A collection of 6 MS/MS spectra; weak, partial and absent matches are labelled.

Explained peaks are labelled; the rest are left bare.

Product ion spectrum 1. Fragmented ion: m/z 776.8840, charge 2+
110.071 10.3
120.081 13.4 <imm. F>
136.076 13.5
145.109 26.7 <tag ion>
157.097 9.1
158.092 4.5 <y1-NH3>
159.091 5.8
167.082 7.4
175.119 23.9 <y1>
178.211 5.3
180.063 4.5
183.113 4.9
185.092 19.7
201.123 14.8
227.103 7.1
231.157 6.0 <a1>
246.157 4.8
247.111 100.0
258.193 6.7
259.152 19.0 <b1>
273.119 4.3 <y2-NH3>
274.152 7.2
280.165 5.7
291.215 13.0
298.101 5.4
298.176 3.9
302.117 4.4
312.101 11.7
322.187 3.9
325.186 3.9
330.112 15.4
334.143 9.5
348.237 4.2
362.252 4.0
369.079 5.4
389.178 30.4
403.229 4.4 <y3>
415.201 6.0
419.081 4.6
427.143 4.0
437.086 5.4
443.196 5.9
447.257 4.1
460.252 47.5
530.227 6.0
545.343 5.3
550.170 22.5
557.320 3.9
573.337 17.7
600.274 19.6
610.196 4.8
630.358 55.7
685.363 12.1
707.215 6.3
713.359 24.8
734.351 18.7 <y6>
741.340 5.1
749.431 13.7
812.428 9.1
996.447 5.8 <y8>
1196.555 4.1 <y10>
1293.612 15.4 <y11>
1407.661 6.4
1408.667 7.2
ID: [iTRAQ4plex]-NPSIFDMAELDR selected as M+1, probability 99%
Chemical formula: C64[13C]3H106N17[15N]O22S; Backbone bonds with an ion: 6 of 11

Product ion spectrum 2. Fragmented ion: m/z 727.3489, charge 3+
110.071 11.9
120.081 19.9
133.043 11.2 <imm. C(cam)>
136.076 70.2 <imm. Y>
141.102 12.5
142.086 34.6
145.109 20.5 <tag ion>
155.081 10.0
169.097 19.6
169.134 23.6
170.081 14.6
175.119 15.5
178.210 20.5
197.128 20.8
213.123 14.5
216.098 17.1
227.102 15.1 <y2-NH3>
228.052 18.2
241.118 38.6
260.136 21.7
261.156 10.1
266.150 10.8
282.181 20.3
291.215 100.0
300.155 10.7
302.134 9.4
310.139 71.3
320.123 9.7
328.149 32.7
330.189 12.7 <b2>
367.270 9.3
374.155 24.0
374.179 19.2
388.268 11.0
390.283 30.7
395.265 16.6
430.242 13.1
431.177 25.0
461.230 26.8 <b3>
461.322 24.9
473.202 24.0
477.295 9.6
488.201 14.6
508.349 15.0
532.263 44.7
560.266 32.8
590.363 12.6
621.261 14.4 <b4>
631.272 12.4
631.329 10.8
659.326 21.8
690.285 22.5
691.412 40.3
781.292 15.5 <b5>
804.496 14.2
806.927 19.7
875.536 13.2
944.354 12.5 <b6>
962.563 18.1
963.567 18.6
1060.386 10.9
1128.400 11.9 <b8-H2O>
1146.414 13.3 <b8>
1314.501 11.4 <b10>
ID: [iTRAQ4plex]-NAMC[Carbamidomethyl]C[Carbamidomethyl]YN[Deamidated]SPAIILPVSQP, probability 80%

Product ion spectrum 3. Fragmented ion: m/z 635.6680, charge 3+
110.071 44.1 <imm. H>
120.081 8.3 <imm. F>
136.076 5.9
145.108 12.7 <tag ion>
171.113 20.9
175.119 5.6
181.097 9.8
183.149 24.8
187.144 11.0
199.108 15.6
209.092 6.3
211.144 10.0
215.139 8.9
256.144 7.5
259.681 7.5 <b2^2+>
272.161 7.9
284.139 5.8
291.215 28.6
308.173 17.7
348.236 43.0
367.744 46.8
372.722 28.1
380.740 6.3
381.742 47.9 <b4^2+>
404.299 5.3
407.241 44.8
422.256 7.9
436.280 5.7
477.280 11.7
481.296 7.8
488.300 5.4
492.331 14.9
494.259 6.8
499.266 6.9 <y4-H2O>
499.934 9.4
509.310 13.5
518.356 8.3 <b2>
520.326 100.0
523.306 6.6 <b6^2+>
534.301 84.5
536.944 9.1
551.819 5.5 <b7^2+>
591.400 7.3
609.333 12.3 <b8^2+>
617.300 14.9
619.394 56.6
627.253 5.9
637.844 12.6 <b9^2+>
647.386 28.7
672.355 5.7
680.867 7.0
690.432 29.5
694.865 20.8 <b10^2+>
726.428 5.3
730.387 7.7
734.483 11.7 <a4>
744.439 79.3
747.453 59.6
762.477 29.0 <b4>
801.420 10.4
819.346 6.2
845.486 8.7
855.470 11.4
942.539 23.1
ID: [iTRAQ4plex]-TK[iTRAQ4plex]PFPWGDGNHTLF, probability 98%
Chemical formula: C85[13C]6H129N21[15N]2O22; Backbone bonds with an ion: 7 of 13

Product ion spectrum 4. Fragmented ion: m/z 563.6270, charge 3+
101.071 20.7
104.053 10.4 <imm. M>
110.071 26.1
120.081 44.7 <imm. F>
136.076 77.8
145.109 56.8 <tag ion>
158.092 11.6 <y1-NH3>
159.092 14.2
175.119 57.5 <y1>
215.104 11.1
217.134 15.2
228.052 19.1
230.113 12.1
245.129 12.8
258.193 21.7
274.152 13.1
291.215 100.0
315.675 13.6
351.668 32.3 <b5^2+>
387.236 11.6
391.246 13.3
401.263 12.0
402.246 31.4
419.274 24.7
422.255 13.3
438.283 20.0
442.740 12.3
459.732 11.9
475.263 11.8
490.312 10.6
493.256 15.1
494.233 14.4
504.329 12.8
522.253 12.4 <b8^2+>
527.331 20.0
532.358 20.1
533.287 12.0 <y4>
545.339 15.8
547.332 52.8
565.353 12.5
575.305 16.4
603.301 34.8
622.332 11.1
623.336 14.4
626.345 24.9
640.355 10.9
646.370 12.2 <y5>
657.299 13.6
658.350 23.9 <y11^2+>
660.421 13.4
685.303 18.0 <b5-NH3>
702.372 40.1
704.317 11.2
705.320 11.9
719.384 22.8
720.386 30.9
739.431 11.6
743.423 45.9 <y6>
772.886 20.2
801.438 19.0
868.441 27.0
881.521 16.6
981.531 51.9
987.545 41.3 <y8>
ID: [iTRAQ4plex]-NN[Deamidated]GRDPFPLLMNR, probability 85%; alternatively [iTRAQ4plex]-N[Deamidated]NGRDPFPLLMNR, probability 10%
The doubt is over which residue is modified.
Chemical formula: C70[13C]3H117N22[15N]O21S; Backbone bonds with an ion: 6 of 12

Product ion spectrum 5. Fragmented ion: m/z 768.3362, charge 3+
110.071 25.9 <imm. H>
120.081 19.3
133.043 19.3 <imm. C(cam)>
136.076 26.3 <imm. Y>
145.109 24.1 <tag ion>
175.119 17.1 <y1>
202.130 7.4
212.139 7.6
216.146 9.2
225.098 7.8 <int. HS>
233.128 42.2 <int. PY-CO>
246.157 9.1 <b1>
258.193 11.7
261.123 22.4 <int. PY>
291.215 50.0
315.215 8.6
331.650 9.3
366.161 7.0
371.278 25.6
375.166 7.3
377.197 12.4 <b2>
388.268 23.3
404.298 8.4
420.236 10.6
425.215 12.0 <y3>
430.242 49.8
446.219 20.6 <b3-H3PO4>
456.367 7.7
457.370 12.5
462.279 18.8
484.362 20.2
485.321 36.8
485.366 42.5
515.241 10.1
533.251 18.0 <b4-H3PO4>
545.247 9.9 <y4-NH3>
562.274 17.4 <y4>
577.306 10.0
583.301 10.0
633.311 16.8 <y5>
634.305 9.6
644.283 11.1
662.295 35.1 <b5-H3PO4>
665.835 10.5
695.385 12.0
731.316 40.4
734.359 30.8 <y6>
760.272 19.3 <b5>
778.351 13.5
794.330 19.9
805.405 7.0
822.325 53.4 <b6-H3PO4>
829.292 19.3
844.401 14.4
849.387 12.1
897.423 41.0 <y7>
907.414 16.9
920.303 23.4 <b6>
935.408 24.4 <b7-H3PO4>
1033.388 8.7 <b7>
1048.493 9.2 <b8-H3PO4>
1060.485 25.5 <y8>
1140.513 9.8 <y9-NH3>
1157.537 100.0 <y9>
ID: [iTRAQ4plex]-TMS[Phospho]SEC[Carbamidomethyl]LLPYYTAHSYR, probability 75%; alternatively [iTRAQ4plex]-TMSS[Phospho]EC[Carbamidomethyl]LLPYYTAHSYR, probability 25%
The doubt is over which residue is modified.

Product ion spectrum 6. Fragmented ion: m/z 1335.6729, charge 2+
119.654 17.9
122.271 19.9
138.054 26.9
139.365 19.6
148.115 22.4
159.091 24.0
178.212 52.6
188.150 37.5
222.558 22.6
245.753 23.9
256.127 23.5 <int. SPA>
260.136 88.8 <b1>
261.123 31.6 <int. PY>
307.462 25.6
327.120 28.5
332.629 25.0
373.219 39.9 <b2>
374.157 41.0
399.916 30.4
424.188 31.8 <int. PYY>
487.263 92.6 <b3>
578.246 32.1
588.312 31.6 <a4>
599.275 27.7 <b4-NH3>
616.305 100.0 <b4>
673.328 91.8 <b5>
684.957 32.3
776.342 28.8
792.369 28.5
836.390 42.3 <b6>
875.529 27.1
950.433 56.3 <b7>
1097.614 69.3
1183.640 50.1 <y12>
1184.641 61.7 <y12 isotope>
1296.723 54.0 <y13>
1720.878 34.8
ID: [iTRAQ4plex]-DLNEGYNPYYISPASLVAQASPR selected as M+1, probability 90%
Chemical formula: C117[13C]3H181N30[15N]O38; Backbone bonds with an ion: 9 of 22

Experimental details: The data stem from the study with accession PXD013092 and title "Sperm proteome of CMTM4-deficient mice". Organism: Mus musculus. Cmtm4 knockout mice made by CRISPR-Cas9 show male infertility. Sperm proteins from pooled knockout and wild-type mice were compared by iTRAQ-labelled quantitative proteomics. Recorded for this sample: material: sperm; itraq mix: Cmtm4 knockout and wild type. Proteolysis: trypsin. The mass spectrometer used for acquisition was Q Exactive.